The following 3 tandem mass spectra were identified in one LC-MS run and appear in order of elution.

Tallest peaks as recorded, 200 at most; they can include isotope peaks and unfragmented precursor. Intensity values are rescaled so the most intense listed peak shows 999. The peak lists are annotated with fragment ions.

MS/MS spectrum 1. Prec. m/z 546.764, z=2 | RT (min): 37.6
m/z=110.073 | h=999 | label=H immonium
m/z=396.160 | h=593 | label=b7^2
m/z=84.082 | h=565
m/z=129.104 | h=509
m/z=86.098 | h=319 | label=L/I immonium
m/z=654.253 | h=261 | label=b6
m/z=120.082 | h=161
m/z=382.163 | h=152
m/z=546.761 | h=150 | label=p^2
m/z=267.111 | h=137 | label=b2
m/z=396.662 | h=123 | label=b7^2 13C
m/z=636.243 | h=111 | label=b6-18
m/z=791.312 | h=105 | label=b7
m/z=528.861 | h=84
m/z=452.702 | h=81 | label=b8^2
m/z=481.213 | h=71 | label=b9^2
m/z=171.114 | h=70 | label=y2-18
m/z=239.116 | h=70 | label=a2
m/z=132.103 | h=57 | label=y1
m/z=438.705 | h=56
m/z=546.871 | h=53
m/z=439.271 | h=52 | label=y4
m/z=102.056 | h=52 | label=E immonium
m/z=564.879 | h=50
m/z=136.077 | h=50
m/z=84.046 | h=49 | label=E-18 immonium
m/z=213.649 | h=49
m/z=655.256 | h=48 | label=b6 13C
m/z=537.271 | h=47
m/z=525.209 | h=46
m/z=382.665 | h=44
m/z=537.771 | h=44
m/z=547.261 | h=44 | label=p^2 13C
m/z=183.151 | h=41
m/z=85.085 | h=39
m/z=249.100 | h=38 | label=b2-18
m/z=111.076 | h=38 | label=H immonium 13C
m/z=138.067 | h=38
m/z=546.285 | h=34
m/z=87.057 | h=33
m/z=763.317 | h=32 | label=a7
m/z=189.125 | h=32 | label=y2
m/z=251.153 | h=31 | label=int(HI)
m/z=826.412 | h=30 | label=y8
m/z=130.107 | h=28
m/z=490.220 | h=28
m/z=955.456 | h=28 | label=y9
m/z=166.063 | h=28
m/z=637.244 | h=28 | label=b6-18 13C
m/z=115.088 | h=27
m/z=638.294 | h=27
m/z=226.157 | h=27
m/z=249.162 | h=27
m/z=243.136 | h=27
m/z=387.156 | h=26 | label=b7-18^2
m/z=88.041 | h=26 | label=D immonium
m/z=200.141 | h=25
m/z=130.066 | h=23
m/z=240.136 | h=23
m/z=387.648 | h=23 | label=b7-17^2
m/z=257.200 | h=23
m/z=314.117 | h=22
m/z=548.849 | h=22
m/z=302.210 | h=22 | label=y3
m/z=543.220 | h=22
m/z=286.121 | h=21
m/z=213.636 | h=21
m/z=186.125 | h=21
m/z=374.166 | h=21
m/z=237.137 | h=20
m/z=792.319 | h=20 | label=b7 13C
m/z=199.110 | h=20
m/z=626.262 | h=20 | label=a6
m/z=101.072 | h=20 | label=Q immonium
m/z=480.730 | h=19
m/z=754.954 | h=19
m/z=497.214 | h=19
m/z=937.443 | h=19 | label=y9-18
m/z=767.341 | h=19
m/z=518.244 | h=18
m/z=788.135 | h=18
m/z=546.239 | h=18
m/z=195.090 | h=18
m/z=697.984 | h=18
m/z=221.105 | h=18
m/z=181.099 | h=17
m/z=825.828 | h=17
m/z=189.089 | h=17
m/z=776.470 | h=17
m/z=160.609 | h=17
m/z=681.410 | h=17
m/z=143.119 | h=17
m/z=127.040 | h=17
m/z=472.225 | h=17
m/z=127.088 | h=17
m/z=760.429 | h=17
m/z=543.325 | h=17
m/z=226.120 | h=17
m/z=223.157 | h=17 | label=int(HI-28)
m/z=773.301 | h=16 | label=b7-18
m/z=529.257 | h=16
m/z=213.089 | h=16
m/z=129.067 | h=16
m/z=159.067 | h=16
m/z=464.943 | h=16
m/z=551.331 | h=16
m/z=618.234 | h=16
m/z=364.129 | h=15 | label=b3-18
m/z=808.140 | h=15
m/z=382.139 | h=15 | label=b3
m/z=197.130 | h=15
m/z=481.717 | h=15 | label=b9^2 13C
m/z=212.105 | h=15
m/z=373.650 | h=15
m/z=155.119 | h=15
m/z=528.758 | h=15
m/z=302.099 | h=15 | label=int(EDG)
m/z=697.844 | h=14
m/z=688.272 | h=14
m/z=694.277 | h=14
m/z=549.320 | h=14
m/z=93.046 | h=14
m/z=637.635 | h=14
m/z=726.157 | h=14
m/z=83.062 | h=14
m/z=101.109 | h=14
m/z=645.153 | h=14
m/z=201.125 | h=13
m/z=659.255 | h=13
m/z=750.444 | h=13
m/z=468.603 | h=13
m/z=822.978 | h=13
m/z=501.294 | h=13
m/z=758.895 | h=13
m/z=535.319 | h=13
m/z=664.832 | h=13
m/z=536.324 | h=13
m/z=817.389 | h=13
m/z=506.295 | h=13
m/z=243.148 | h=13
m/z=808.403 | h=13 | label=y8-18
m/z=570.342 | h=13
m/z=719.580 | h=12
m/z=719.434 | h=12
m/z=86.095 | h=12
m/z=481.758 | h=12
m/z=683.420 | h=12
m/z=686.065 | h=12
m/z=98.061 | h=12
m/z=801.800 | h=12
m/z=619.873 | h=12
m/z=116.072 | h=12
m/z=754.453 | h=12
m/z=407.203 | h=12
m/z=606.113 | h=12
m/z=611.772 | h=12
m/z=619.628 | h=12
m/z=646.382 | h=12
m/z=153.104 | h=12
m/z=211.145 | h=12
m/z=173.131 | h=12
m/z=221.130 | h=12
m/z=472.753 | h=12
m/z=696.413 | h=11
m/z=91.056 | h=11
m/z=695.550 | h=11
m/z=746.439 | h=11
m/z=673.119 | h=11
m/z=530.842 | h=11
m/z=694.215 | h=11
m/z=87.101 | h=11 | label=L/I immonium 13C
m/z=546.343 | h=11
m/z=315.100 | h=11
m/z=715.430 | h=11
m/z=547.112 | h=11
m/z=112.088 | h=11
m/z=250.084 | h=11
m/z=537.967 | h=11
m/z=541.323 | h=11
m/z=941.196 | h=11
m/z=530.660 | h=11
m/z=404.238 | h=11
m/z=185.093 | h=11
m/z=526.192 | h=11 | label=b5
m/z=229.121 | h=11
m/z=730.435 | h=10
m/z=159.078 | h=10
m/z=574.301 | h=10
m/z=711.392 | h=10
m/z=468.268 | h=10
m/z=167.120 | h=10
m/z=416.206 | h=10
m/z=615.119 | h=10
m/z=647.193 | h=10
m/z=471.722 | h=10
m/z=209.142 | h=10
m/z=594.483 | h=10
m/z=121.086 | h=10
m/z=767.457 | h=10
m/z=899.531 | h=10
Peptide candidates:
1) HEDGSQHIGL: almost certain, 99%

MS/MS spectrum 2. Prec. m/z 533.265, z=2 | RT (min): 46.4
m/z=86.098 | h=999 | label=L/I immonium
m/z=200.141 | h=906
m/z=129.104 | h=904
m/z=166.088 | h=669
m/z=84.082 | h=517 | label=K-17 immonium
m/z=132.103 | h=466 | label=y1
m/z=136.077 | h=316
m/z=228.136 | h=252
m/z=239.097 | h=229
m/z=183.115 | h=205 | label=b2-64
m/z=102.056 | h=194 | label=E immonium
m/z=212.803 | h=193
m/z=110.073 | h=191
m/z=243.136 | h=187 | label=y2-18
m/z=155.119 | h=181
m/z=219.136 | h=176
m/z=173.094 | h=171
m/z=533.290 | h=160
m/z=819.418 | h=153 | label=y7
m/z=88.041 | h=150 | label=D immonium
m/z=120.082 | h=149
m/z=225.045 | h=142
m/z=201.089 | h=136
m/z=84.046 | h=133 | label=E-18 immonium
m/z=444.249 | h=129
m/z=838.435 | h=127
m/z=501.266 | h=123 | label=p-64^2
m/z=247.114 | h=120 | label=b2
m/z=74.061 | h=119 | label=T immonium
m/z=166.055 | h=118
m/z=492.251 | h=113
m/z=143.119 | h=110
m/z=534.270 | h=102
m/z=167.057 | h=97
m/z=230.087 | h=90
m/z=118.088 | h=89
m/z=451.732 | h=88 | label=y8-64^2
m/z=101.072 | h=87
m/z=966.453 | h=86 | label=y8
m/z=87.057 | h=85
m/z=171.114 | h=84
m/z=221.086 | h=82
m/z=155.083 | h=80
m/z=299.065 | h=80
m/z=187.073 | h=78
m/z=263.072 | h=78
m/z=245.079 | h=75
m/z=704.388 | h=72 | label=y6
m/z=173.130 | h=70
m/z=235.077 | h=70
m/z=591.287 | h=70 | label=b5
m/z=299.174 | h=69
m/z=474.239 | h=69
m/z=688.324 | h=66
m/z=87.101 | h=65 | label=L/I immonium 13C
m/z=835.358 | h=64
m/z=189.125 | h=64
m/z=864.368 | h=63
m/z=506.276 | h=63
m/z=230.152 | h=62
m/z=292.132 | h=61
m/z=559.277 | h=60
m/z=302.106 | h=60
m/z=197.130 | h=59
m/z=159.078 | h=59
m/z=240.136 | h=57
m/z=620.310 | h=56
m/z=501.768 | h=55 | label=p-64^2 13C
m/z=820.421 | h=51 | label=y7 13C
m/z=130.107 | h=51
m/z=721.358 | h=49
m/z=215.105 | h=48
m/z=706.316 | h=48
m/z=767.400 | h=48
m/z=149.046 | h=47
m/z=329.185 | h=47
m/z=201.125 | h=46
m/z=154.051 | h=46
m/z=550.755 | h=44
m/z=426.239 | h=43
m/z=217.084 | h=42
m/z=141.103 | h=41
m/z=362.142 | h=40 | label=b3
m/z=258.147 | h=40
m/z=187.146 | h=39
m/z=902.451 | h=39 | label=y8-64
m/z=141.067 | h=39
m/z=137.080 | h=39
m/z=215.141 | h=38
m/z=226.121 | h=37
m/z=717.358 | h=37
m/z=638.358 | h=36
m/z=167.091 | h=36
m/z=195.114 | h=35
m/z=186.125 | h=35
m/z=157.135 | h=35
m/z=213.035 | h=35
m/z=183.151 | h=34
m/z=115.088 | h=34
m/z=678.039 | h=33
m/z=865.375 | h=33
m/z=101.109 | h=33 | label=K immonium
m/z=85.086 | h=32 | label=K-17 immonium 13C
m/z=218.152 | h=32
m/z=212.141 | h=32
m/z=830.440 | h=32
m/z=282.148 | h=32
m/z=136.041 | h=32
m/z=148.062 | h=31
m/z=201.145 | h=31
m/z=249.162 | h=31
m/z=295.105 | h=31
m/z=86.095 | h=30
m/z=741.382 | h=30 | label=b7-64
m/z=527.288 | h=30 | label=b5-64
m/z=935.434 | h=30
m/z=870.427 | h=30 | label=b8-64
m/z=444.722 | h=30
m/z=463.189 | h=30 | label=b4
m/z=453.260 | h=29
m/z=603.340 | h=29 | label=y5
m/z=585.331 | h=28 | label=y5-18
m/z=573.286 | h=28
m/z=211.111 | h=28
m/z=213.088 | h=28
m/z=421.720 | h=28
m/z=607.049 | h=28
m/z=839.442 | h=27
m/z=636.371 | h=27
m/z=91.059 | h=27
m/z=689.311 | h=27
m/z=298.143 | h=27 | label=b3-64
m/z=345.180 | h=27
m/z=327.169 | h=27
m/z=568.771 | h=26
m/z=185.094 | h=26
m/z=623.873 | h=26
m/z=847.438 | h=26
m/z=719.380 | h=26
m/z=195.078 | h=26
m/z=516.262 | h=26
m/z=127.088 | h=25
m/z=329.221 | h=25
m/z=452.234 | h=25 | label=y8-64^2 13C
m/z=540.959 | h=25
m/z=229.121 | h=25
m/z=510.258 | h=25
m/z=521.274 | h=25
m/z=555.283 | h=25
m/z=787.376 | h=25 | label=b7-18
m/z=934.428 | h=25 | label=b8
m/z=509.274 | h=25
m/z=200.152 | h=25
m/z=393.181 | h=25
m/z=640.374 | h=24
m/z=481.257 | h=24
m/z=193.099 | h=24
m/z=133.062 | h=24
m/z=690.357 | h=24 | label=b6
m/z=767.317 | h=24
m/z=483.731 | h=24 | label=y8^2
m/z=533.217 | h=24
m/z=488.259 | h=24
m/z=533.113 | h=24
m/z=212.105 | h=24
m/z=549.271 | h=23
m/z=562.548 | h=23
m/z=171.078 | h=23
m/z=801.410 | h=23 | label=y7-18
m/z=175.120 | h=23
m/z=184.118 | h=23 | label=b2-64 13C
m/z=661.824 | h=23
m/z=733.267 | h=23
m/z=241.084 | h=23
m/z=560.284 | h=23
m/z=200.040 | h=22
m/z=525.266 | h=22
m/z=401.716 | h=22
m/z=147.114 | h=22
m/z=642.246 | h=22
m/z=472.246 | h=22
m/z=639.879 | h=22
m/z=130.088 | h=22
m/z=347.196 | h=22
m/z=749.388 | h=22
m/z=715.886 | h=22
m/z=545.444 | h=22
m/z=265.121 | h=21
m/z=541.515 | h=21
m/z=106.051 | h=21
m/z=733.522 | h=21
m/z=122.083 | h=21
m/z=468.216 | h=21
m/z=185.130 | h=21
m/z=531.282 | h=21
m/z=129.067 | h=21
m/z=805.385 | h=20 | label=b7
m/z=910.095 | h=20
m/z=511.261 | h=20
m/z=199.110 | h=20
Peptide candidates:
1) VM[Oxidation]DTKVDEL: almost certain, 99%

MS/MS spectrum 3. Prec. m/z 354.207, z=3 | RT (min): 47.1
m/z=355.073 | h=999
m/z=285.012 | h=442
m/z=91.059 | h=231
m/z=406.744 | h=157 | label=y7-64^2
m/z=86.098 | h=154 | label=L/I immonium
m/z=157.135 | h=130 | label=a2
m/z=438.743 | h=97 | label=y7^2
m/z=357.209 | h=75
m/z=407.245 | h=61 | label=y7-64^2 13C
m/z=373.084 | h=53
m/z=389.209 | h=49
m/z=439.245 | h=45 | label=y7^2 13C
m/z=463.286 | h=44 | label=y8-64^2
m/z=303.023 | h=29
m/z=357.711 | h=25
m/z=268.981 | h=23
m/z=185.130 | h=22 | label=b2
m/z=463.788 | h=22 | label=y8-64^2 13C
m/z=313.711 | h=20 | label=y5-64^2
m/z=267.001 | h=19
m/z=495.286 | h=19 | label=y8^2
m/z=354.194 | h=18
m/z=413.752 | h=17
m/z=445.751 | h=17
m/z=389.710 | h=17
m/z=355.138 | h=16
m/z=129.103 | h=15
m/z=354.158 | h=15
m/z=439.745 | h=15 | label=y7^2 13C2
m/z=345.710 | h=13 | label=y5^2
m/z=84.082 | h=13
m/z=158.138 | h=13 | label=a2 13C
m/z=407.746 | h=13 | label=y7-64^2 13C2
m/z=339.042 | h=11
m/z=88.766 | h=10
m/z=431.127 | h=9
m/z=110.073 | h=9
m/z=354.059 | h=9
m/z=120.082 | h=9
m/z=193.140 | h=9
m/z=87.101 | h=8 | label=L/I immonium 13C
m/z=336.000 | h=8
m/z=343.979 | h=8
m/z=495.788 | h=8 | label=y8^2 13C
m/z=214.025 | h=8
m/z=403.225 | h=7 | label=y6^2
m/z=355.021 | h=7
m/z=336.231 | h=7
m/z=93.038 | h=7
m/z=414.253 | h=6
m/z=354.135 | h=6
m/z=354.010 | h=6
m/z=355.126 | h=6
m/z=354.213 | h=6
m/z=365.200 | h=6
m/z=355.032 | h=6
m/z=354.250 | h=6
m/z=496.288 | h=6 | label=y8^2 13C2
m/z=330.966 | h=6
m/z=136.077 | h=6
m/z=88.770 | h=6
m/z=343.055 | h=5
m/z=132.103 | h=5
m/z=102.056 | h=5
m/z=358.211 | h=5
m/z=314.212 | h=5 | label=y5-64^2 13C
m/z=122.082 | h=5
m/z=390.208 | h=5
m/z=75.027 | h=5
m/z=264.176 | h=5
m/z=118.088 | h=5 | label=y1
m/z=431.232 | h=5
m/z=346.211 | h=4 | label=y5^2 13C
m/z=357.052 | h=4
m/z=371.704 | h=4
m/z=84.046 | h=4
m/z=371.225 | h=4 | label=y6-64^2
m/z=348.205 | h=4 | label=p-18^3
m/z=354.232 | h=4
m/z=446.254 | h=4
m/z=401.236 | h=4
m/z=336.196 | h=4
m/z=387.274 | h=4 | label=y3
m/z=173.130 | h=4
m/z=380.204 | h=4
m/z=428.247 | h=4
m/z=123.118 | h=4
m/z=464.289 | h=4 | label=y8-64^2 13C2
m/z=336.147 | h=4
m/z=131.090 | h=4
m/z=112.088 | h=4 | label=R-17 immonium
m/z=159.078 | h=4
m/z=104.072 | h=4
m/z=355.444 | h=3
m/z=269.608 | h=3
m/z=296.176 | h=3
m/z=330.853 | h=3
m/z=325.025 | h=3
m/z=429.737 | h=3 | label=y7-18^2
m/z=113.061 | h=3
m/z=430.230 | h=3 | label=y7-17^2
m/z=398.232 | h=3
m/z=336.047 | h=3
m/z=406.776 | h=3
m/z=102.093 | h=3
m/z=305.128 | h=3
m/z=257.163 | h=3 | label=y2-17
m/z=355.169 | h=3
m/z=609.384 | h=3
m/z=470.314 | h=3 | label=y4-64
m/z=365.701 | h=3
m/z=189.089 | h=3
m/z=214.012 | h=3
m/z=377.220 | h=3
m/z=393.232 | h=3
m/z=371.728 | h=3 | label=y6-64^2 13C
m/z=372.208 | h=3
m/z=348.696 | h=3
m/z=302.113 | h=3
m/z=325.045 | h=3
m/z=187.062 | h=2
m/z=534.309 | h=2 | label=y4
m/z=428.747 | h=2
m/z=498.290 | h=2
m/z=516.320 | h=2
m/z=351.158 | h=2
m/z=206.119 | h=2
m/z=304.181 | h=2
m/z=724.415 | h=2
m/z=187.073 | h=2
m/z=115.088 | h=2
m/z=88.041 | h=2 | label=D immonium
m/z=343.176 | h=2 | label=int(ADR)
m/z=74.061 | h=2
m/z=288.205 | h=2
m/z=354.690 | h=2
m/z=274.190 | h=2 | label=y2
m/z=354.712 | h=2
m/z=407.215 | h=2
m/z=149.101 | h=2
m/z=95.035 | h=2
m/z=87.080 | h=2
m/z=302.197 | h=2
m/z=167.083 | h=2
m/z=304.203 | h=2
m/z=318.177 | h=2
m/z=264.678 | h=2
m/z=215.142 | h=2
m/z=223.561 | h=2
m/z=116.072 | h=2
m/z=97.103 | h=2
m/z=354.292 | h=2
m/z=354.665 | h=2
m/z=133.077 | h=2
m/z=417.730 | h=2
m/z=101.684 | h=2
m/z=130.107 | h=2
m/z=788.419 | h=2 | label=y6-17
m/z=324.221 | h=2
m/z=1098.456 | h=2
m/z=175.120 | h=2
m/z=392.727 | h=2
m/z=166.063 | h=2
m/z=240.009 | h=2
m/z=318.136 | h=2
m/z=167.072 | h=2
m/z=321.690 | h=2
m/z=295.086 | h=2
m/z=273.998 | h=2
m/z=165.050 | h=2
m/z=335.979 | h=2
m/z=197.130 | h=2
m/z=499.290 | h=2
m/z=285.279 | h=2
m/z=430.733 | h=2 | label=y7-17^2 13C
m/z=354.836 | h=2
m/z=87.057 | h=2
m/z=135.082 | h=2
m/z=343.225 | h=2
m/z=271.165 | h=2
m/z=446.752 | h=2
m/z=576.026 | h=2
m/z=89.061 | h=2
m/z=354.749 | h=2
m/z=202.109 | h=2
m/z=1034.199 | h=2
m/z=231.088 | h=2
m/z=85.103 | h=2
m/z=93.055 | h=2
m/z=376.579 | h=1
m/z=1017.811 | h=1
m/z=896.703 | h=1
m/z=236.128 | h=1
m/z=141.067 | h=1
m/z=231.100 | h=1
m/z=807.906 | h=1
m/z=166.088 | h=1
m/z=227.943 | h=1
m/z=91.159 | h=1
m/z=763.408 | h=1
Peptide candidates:
1) ALADRM[Oxidation]LRV: almost certain, 99%

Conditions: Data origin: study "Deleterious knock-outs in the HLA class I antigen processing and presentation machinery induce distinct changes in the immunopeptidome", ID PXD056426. organism=Homo sapiens. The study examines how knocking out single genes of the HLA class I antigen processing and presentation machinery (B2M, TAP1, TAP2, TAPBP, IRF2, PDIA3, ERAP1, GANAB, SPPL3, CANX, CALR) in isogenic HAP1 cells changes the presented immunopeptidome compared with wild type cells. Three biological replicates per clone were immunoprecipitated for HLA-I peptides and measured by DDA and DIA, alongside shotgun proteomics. Recorded for this sample: strain: HAP1; material: cultured cells; extract: HLA class I immunopeptides (W6/32 immunoprecipitation). Digestion protocol: none (no protease). Acquired on Q Exactive HF with HCD.